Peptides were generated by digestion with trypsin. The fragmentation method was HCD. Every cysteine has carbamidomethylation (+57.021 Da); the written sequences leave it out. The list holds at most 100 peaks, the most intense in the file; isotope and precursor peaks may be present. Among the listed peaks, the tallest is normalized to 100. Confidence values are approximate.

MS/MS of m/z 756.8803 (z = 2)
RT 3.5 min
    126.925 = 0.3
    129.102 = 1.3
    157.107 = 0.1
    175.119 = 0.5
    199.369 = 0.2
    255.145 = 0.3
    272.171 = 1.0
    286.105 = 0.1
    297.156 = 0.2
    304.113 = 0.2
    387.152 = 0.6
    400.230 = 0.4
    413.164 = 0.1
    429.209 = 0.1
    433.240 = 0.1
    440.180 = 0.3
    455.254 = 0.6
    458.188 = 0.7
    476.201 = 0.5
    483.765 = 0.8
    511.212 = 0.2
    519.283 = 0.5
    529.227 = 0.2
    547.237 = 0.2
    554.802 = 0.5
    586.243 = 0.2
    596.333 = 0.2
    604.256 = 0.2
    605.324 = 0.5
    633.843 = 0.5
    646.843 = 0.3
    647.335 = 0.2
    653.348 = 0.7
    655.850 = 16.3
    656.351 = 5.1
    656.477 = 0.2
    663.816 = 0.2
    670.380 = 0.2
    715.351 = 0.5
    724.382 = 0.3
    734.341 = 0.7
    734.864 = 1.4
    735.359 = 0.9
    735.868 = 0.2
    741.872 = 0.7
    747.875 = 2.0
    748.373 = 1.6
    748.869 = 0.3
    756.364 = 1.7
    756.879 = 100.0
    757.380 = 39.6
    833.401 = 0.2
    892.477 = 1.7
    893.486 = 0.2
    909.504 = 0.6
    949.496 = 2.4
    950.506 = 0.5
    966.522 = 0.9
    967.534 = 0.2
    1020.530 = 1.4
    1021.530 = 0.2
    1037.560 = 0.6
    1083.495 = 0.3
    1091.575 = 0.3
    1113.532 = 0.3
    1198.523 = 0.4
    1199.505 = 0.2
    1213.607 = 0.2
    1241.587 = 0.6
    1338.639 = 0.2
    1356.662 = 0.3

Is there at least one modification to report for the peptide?
No, there is none to report.

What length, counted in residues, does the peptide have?
16 residues in total.

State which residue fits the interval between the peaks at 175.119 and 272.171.
Here the gap is 97.052, a match for proline (P) with its residue mass of 97.053.

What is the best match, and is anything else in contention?
1) SDTTAAGPAAGGRQPR (99%)

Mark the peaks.
157.107  y1-H2O
175.119  y1
255.145  y2-NH3
272.171  y2
286.105  b3-H2O
297.156  AAGP internal
304.113  b3
387.152  b4-H2O
400.230  y3
455.254  y9^2+
458.188  b5-H2O
476.201  b5
483.765  y10^2+
519.283  y11^2+
529.227  b6-H2O
547.237  b6
554.802  y12^2+
586.243  b7-H2O
604.256  b7
605.324  y13^2+
646.843  y14-H2O^2+
647.335  y14-NH3^2+
653.348  y6-NH3
655.850  y14^2+
656.351  y14^2+ iso1
670.380  y6
724.382  y7-NH3
747.875  precursor-H2O^2+
748.373  precursor-H2O^2+ iso1
748.869  precursor-H2O^2+ iso2
756.879  precursor^2+
757.380  precursor^2+ iso1
892.477  y9-NH3
893.486  y9-NH3 iso1
909.504  y9
949.496  y10-NH3
950.506  y10-NH3 iso1
966.522  y10
967.534  y10 iso1
1020.530  y11-NH3
1021.530  y11-NH3 iso1
1037.560  y11
1091.575  y12-NH3
1113.532  b13
1241.587  b14
1338.639  b15

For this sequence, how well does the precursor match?
Against the calculated m/z of 756.8793, the error is +1.3 ppm.

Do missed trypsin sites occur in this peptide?
Yes, 1; the enzyme did not cut after R13.

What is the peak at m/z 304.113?
mz=304.113; ion=b3; description=the first 3 residues (SDT), charge 1+